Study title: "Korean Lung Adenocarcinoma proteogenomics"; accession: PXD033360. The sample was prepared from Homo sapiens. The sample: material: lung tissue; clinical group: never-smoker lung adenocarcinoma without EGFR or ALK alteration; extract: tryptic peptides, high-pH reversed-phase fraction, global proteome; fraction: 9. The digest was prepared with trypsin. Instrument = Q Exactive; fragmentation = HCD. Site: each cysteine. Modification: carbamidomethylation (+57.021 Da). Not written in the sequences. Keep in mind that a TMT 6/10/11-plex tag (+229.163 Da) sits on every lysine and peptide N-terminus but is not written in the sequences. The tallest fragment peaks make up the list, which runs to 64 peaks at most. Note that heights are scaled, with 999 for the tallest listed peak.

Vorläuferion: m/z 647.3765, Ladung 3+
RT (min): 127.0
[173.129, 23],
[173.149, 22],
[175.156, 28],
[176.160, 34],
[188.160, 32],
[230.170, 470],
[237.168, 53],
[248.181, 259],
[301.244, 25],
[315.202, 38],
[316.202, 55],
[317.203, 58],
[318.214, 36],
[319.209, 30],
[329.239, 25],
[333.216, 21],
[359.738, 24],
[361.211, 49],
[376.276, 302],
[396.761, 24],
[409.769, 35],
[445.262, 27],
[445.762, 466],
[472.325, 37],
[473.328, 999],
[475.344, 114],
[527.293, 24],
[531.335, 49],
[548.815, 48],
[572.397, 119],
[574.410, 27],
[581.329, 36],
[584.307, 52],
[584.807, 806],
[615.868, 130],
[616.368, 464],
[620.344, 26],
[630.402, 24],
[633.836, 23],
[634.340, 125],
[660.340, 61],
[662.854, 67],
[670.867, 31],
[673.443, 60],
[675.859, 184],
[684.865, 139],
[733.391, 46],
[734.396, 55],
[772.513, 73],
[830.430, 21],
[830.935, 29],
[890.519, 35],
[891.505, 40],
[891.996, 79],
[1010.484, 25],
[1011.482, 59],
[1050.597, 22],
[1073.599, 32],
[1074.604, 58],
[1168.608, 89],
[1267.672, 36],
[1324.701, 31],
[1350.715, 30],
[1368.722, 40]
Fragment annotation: 376.276: y1 | 473.328: y2 | 237.168: y2^2 | 572.397: y3 | 673.443: y4 | 772.513: y5 | 1050.597: y7 | 361.211: b1 | 359.738: b2^2 | 890.519: b4 | 445.762: b4^2 | 527.293: b5^2 | 1168.608: b6 | 584.807: b6^2 | 1267.672: b7 | 634.340: b7^2 | 1368.722: b8 | 684.865: b8^2 | 734.396: b9^2 | 1350.715: b8-H2O | 675.859: b8-H2O^2 | 333.216: a1 | 230.170: intact tag
Hits:
1. MKGDYDVTVPK [99%]
Mods: only the fixed ones
Monoisotopic mass: 1939.1057 Da
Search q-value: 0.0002
Organism: Homo sapiens